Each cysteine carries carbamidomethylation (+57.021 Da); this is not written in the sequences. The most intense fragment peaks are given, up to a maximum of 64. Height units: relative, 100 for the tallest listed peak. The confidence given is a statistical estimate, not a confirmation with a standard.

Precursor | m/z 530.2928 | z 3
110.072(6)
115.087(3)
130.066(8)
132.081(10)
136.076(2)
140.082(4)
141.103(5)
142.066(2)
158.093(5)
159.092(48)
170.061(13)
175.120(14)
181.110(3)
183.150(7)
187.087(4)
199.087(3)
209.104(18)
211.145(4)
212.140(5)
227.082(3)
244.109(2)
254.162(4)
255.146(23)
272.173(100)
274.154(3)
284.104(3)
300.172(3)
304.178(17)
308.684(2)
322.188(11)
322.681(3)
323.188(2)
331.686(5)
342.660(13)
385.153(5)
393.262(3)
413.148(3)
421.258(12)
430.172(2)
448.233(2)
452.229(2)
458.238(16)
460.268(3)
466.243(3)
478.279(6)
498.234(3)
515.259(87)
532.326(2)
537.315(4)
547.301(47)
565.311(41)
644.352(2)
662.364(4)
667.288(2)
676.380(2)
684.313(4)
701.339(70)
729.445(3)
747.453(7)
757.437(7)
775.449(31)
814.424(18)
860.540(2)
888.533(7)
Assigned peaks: 175.120 y1 +R; 272.173 y2 +P; 458.238 y4 +GE; 515.259 y5 +G; 701.339 y6 +W; 814.424 y7 +I; 209.104 b2 +HA; 322.188 b3 +L; 421.258 b4 +V; 478.279 b5 +G; 565.311 b6 +S; 662.364 b7 +P; 331.686 b7^2; 775.449 b8 +I; 888.533 b9 +I; 158.093 y1-NH3; 254.162 y2-H2O; 255.146 y2-NH3; 498.234 y5-NH3; 684.313 y6-NH3; 342.660 y6-NH3^2; 304.178 b3-H2O; 460.268 b5-H2O; 547.301 b6-H2O; 274.154 b6-H2O^2; 644.352 b7-H2O; 322.681 b7-H2O^2; 757.437 b8-H2O; 181.110 a2; 393.262 a4; 537.315 a6; 747.453 a8; 860.540 a9; 183.150 int PI-CO; 211.145 int PI; 244.109 int WG; 300.172 int IW; 430.172 int WGGE; 110.072 immonium H; 159.092 immonium W
Likeliest peptide: HALVGSPIIWGGEPR
Probability: 99%
Mods: none | Chemical formula: C73H113N21O19 | Mass error: +2.8 ppm | Share of listed intensity explained: 88% | Cleavages seen: 12 of 14 | Precursor neutral mass: 1587.857 Da

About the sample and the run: Species: Homo sapiens. MS2 fragmentation method: HCD.